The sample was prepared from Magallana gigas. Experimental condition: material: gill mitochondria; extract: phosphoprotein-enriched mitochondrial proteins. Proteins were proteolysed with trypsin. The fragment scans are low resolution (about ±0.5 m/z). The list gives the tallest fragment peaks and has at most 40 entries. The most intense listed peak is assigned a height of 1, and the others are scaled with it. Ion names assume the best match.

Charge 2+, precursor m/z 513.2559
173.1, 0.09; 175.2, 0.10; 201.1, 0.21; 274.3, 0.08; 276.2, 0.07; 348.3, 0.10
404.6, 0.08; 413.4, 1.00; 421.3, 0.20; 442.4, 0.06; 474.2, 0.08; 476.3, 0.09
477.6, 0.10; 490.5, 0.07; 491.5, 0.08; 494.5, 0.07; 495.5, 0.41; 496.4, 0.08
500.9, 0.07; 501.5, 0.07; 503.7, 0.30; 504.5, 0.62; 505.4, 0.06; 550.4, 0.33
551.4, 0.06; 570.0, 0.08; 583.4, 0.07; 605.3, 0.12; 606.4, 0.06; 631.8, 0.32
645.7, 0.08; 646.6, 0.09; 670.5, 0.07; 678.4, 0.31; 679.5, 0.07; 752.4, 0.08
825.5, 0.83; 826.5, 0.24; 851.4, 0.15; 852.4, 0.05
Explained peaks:
175.2  y1
274.3  y2
421.3  y3
550.4  y4
678.4  y5
825.5  y6
413.4  y6++
201.1  b2
348.3  b3
476.3  b4
605.3  b5
752.4  b6
851.4  b7
173.1  a2
504.5  p-H2O++
551.4  y4 isotope
606.4  b5 isotope
679.5  y5 isotope
826.5  y6 isotope
852.4  b7 isotope
Call: AEFQEFVR (confidence 99%)
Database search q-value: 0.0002
Residues the ladder does not order: A1-E2